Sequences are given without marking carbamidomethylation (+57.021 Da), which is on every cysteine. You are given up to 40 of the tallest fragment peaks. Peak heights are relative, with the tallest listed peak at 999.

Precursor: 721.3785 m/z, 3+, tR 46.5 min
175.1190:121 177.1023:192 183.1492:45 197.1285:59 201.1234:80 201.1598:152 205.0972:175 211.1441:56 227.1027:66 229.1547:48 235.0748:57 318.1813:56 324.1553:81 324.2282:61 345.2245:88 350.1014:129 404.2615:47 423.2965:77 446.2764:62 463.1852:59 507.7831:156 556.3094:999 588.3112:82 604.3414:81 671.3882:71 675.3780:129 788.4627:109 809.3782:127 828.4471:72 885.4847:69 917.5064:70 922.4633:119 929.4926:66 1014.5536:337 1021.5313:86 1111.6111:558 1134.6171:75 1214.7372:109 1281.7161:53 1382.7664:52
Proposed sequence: GFLSM[Oxidation]DITGLPPELAAETKR (confidence 0.99)
Calculated mass: 2161.1089 Da
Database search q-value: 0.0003
Matched peaks:
175.1190 121 y1
177.1023 192 a2
183.1492 45 int. LP-CO
197.1285 59 ?
201.1234 80 int. LS
201.1598 152 ?
205.0972 175 b2
211.1441 56 int. LP
227.1027 66 int. PE
229.1547 48 ?
235.0748 57 int. SM[Oxidation]
318.1813 56 b3
324.1553 81 int. PPE
324.2282 61 ?
345.2245 88 ?
350.1014 129 int. SM[Oxidation]D
404.2615 47 y3
423.2965 77 ?
446.2764 62 ?
463.1852 59 int. LSM[Oxidation]D
507.7831 156 y9(2+)
556.3094 999 y10(2+)
588.3112 82 ?
604.3414 81 y5
671.3882 71 ?
675.3780 129 y6
788.4627 109 y7
809.3782 127 ?
828.4471 72 ?
885.4847 69 ?
917.5064 70 y8
922.4633 119 ?
929.4926 66 ?
1014.5536 337 y9
1021.5313 86 ?
1111.6111 558 y10
1134.6171 75 ?
1214.7372 109 ?
1281.7161 53 y12
1382.7664 52 y13

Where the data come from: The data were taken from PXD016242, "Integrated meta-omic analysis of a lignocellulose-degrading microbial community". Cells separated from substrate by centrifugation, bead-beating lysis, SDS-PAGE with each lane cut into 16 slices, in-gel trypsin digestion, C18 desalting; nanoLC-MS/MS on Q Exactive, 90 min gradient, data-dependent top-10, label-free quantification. The sample: organism: SEM1b microbial consortium (Ruminiclostridium thermocellum, Coprothermobacter proteolyticus, Methanothermobacter thermautotrophicus and others); material: cells from culture; medium: spruce cellulose medium; time: 23 h. Proteins were digested with trypsin. Data were collected with HCD fragmentation on Q Exactive.